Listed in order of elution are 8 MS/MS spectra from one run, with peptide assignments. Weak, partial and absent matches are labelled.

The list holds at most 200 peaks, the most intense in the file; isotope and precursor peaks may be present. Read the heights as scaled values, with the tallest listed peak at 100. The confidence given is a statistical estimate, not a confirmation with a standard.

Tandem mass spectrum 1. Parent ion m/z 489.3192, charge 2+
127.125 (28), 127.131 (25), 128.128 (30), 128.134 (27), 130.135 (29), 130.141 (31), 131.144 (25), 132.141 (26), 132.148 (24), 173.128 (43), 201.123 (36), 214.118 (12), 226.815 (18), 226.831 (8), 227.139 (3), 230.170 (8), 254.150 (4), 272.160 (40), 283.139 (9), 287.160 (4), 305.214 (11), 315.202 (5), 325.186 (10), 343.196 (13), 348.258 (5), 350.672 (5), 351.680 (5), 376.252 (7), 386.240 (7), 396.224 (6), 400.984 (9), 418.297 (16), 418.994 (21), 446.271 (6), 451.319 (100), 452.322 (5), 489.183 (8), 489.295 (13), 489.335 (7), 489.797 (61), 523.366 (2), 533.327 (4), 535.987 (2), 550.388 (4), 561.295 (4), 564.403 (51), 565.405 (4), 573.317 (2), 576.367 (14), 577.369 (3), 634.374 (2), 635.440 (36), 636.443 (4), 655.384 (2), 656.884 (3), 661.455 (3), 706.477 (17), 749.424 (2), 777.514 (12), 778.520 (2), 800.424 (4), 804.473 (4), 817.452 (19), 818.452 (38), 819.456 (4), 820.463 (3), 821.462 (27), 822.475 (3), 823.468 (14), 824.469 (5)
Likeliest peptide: SIAAAIK(tmtpro), probability 98%
Measured neutral mass: 976.624 Da
Fragment annotation: reporter ion at 127.125; reporter ion at 127.131; reporter ion at 128.128; reporter ion at 128.134; reporter ion at 130.135; reporter ion at 130.141; reporter ion at 131.144; reporter ion at 132.141; reporter ion at 132.148; a2 at 173.128; b2 at 201.123; AAA internal at 214.118; b3-H2O at 254.150; b3 at 272.160; intact tag at 305.214; a4 at 315.202; b4-H2O at 325.186; b4 at 343.196; b5-H2O at 396.224; y1 at 451.319; y1 13C at 452.322; y2 at 564.403; y2 13C at 565.405; y3 at 635.440; y3 13C at 636.443; y4 at 706.477; y5 at 777.514; y5 13C at 778.520

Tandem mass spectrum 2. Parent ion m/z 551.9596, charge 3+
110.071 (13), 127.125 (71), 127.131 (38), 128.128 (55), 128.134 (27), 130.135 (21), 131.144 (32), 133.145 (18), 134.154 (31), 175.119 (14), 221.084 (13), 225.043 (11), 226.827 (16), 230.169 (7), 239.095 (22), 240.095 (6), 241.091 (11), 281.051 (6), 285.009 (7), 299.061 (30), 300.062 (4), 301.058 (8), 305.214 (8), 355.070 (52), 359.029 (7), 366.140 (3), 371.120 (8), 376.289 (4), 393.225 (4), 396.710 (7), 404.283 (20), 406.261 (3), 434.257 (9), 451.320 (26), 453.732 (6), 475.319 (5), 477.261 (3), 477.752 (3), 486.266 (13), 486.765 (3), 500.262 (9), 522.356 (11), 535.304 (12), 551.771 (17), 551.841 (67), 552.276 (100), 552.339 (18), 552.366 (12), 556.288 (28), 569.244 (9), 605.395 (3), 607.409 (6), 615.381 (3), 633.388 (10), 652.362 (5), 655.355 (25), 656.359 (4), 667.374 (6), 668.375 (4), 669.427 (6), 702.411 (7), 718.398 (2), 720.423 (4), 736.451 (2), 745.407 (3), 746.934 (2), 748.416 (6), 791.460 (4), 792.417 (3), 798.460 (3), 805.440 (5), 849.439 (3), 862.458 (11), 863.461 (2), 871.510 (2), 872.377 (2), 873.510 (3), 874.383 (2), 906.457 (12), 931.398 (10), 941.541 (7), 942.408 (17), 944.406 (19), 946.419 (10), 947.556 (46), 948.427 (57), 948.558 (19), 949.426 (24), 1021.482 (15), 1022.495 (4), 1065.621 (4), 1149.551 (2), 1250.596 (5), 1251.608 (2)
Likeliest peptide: (tmtpro)-VTQN(deam)GGHVYFAR, probability 99%
Measured neutral mass: 1652.857 Da
Fragment annotation: imm H at 110.071; reporter ion at 127.125; reporter ion at 127.131; reporter ion at 128.128; reporter ion at 128.134; reporter ion at 130.135; reporter ion at 131.144; reporter ion at 133.145; reporter ion at 134.154; y1 at 175.119; intact tag at 305.214; a1 at 376.289; y3 at 393.225; y6^2 at 396.710; b1 at 404.283; y8^2 at 453.732; b7^2 at 500.262; y4 at 556.288; a3 at 605.395; b3-H2O at 615.381; b3 at 633.388; y5 at 655.355; y5 13C at 656.359; a4 at 720.423; b4 at 748.416; y6 at 792.417; b5 at 805.440; y7 at 849.439; b6 at 862.458; b6 13C at 863.461; y8 at 906.457; y9 at 1021.482; y10 at 1149.551; y11 at 1250.596; y11 13C at 1251.608

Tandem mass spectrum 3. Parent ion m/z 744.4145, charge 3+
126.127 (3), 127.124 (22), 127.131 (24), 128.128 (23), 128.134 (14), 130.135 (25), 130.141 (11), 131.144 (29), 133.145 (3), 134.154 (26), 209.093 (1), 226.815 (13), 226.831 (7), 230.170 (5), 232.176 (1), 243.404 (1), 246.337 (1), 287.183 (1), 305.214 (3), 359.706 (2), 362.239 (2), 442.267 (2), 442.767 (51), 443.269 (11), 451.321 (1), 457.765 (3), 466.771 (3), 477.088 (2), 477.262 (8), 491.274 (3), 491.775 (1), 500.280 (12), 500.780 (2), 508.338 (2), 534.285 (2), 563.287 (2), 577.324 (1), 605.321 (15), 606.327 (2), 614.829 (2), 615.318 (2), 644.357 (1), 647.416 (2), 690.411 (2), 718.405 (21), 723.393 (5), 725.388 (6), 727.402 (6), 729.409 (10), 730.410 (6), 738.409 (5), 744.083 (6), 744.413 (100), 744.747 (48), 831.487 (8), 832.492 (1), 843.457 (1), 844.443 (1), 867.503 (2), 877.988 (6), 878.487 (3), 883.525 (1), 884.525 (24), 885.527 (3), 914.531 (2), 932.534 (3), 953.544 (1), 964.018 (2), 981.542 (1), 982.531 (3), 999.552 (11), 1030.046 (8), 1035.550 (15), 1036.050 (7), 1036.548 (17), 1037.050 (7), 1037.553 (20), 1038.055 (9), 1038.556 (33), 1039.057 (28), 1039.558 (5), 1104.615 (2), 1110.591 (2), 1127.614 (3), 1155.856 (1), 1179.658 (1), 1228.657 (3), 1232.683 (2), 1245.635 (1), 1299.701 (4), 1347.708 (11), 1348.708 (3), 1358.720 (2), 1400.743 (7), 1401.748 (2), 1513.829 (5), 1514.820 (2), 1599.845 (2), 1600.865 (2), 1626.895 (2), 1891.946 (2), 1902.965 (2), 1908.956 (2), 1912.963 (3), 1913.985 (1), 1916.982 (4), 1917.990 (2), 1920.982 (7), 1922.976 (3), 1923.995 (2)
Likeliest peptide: (tmtpro)-GDGAILTATQN(deam)GYGK(tmtpro)R, probability 99%
Measured neutral mass: 2230.222 Da
Fragment annotation: reporter ion at 126.127; reporter ion at 127.124; reporter ion at 127.131; reporter ion at 128.128; reporter ion at 128.134; reporter ion at 130.135; reporter ion at 130.141; reporter ion at 131.144; reporter ion at 133.145; reporter ion at 134.154; intact tag at 305.214; b1 at 362.239; y5^2 at 442.767; y5^2 13C at 443.269; b2 at 477.262; y6^2 at 500.280; y6^2 13C at 500.780; b3 at 534.285; a4 at 577.324; b4 at 605.321; b4 13C at 606.327; y8^2 at 614.829; y3-NH3 at 647.416; a5 at 690.411; b5 at 718.405; parent-H2O^3 at 738.409; parent^3 at 744.413; parent^3 13C at 744.747; b6 at 831.487; b6 13C at 832.492; y5-NH3 at 867.503; y14^2 at 877.988; y14^2 13C at 878.487; y5 at 884.525; y5 13C at 885.527; b7-H2O at 914.531; b7 at 932.534; y6-NH3 at 982.531; y6 at 999.552; b9 at 1104.615; y7-NH3 at 1110.591; y7 at 1127.614; y8 at 1228.657; b10 at 1232.683; y9 at 1299.701; b11 at 1347.708; b11 13C at 1348.708; y10 at 1400.743; y10 13C at 1401.748; y11 at 1513.829; y11 13C at 1514.820

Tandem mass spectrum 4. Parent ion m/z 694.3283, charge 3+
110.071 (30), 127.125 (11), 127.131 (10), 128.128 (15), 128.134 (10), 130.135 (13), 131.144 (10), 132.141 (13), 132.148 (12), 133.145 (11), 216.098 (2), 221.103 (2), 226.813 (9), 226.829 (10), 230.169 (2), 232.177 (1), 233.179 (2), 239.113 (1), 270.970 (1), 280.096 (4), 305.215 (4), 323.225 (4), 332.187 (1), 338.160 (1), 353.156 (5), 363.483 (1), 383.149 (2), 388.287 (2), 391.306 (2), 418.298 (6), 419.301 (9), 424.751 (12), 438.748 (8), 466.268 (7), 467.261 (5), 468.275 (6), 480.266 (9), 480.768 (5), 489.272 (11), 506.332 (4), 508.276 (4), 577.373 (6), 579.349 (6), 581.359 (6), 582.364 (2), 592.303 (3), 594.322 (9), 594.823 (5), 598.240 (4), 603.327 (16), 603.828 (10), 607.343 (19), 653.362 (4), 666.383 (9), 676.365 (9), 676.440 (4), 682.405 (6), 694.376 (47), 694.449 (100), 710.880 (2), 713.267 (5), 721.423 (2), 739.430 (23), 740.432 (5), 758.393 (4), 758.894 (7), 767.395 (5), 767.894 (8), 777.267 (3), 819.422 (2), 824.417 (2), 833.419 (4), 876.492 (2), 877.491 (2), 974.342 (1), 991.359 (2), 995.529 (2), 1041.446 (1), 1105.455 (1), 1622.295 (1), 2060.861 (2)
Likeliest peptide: (tmtpro)-YITGHTLDVN(deam)GGMHM(ox)N, probability 70%; (tmtpro)-YITGHTLDVN(deam)GGM(ox)HMN, probability 20%
Same sequence; the site is what is uncertain.
Measured neutral mass: 2079.963 Da
Fragment annotation (first sequence): imm H at 110.071; reporter ion at 127.125; reporter ion at 127.131; reporter ion at 128.128; reporter ion at 128.134; reporter ion at 130.135; reporter ion at 131.144; reporter ion at 132.141; reporter ion at 132.148; reporter ion at 133.145; y2-CH4SO at 216.098; HT-H2O internal at 221.103; HT internal at 239.113; y2 at 280.096; intact tag at 305.215; y3-CH4SO at 353.156; GGMH internal at 383.149; b5^2 at 438.748; b1 at 468.275; b6-H2O^2 at 480.266; b6-H2O^2 13C at 480.768; b6^2 at 489.272; b2 at 581.359; b2 13C at 582.364; b8-H2O^2 at 594.322; b8-H2O^2 13C at 594.823; y6-CH4SO at 598.240; b8^2 at 603.327; b8^2 13C at 603.828; b3 at 682.405; y7-CH4SO at 713.267; b4-H2O at 721.423; b4 at 739.430; b4 13C at 740.432; b12-H2O^2 at 758.393; b12-H2O^2 13C at 758.894; b12^2 at 767.395; b12^2 13C at 767.894; y7 at 777.267; b5 at 876.492; b5 13C at 877.491; y9-NH3 at 974.342; y9 at 991.359

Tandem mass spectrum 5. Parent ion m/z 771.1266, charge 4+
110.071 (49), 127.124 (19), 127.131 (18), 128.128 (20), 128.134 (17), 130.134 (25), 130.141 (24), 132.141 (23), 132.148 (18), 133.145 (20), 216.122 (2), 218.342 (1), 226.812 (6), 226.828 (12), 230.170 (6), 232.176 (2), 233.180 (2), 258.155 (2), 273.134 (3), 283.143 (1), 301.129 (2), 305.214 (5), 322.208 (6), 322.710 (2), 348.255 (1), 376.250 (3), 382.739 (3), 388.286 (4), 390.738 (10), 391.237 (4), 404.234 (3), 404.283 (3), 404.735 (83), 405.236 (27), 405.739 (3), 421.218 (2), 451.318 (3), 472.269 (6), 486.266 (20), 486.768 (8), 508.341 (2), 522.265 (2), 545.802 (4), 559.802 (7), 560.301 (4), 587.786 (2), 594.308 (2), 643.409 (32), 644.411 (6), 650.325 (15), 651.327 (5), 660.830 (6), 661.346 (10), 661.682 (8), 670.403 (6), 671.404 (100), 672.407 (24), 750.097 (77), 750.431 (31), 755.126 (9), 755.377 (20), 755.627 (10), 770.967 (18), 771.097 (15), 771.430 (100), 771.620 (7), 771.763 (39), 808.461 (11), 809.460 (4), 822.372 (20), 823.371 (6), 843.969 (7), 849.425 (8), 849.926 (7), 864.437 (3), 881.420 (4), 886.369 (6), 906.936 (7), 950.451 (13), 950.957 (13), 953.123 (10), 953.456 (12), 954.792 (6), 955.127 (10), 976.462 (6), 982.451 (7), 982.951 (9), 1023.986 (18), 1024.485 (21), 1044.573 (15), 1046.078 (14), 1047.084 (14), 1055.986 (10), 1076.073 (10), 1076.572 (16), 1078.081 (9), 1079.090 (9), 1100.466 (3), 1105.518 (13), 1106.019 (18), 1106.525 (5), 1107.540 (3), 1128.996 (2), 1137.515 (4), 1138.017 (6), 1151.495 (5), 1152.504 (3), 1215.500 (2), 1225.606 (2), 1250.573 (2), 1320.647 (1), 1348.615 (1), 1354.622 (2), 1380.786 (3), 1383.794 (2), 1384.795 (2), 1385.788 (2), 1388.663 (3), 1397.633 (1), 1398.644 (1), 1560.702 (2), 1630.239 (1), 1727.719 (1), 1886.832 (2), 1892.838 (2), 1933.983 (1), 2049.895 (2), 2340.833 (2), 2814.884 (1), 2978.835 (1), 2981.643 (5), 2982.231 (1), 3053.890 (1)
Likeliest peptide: (tmtpro)-VD(-h2o)GLHYFSDNK(tmtpro)DVDGDQTYM(ox)R, probability 40%
Measured neutral mass: 3080.477 Da
Fragment annotation: imm H at 110.071; reporter ion at 127.124; reporter ion at 127.131; reporter ion at 128.128; reporter ion at 128.134; reporter ion at 130.134; reporter ion at 130.141; reporter ion at 132.141; reporter ion at 132.148; reporter ion at 133.145; y2-CH4SO at 258.155; intact tag at 305.214; b1 at 404.283; b5^2 at 404.735; b5^2 13C at 405.236; b5^2 13C2 at 405.739; y3-CH4SO at 421.218; b6^2 at 486.266; b6^2 13C at 486.768; y4-CH4SO at 522.265; b7^2 at 559.802; b7^2 13C at 560.301; b8-H2O^2 at 594.308; a4 at 643.409; a4 13C at 644.411; y5-CH4SO at 650.325; y5-CH4SO 13C at 651.327; b9^2 at 660.830; b12^3 at 661.346; b12^3 13C at 661.682; b4 at 671.404; b4 13C at 672.407; parent-CH4SO^4 at 755.126; parent-CH4SO^4 13C at 755.377; parent-CH4SO^4 13C2 at 755.627; b5 at 808.461; b5 13C at 809.460; y7-CH4SO at 822.372; y7-CH4SO 13C at 823.371; y12-CH4SO^2 at 849.425; y12-CH4SO^2 13C at 849.926; y12^2 at 881.420; y7 at 886.369; y14-CH4SO^2 at 950.451; y14-CH4SO^2 13C at 950.957; y14^2 at 982.451; y14^2 13C at 982.951; y15-CH4SO^2 at 1023.986; y15-CH4SO^2 13C at 1024.485; y15^2 at 1055.986; y9 at 1100.466; y16-CH4SO^2 at 1105.518; y16-CH4SO^2 13C at 1106.019; y16-CH4SO^2 13C2 at 1106.525; y16-NH3^2 at 1128.996; y16^2 at 1137.515; y16^2 13C at 1138.017; y10-CH4SO at 1151.495; y10-CH4SO 13C at 1152.504; y10 at 1215.500; b9 at 1320.647

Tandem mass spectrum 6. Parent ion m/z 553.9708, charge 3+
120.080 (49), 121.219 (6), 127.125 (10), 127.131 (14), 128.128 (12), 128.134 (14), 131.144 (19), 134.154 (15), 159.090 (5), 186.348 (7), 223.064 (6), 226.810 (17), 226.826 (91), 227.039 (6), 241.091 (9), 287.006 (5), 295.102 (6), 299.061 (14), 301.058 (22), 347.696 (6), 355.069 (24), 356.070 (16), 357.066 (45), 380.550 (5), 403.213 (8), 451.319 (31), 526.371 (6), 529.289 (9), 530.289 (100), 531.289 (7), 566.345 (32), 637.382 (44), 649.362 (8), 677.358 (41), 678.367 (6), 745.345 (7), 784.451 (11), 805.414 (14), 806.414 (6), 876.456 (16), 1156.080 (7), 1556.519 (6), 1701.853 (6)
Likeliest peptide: (tmtpro)-D(-h2o)AGFQAFADK(tmtpro), probability 85%
Measured neutral mass: 1658.891 Da
Fragment annotation: imm F at 120.080; reporter ion at 127.125; reporter ion at 127.131; reporter ion at 128.128; reporter ion at 128.134; reporter ion at 131.144; reporter ion at 134.154; y1 at 451.319; b3 at 530.289; b3 13C at 531.289; y2 at 566.345; y3 at 637.382; a4 at 649.362; b4 at 677.358; b4 13C at 678.367; y4 at 784.451; b5 at 805.414; b5 13C at 806.414; b6 at 876.456

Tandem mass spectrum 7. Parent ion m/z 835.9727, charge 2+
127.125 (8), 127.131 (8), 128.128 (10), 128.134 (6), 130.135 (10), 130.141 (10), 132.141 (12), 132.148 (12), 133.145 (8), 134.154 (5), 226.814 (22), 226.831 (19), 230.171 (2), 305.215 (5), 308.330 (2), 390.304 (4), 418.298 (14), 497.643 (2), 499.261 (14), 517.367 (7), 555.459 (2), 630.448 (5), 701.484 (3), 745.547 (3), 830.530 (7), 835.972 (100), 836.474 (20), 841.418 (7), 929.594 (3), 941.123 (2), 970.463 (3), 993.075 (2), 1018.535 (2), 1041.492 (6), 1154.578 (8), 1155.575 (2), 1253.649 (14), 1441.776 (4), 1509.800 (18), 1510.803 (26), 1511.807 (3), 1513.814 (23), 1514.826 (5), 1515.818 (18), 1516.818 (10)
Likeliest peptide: (tmtpro)-IVLAEVQDN(-nh3)GIGR, probability 65%
Measured neutral mass: 1669.931 Da
Fragment annotation: reporter ion at 127.125; reporter ion at 127.131; reporter ion at 128.128; reporter ion at 128.134; reporter ion at 130.135; reporter ion at 130.141; reporter ion at 132.141; reporter ion at 132.148; reporter ion at 133.145; reporter ion at 134.154; intact tag at 305.215; a1 at 390.304; b1 at 418.298; y5 at 499.261; b2 at 517.367; b3 at 630.448; b4 at 701.484; b5 at 830.530; parent^2 at 835.972; parent^2 13C at 836.474; y8 at 841.418; b6 at 929.594; y9 at 970.463; y10 at 1041.492; y11 at 1154.578; y11 13C at 1155.575; y12 at 1253.649

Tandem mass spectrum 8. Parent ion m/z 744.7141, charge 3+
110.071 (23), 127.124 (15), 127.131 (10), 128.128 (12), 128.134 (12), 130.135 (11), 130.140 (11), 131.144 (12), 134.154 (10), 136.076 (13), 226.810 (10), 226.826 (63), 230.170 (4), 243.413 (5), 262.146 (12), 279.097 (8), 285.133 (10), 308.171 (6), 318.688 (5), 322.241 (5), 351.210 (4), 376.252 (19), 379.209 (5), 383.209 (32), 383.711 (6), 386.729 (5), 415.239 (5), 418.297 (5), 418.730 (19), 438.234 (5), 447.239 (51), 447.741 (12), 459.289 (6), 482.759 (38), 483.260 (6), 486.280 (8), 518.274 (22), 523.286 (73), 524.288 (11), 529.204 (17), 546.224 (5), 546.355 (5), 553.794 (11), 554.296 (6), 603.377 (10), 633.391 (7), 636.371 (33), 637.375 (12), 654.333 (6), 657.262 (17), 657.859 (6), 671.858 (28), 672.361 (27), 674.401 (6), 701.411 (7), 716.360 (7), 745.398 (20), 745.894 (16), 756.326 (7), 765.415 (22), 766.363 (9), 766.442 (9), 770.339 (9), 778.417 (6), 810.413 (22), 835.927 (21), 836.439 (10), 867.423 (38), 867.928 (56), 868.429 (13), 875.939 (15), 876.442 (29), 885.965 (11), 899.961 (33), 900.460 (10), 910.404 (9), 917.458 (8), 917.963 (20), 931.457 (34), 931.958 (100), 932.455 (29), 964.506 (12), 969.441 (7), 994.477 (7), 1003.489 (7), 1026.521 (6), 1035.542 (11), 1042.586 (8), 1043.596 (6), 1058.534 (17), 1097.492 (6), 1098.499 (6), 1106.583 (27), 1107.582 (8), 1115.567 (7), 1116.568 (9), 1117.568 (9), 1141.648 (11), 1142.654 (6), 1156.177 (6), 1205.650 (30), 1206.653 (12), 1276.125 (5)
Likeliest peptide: (tmtpro)-LQGYYDALAESGIAANDR isolated at M+1, probability 55%
Measured neutral mass: 2231.120 Da (M+1 peak)
Fragment annotation: reporter ion at 127.124; reporter ion at 127.131; reporter ion at 128.128; reporter ion at 128.134; reporter ion at 130.135; reporter ion at 130.140; reporter ion at 131.144; reporter ion at 134.154; imm Y at 136.076; b1 at 418.297; b2 at 546.355; b3 at 603.377; y7 at 716.360; b4 at 766.442; y10 at 1003.489; b6-H2O at 1026.521; b7 at 1115.567; y11 at 1116.568; y11 13C at 1117.568

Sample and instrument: Cleaved with trypsin. Data acquired on Orbitrap Fusion Lumos.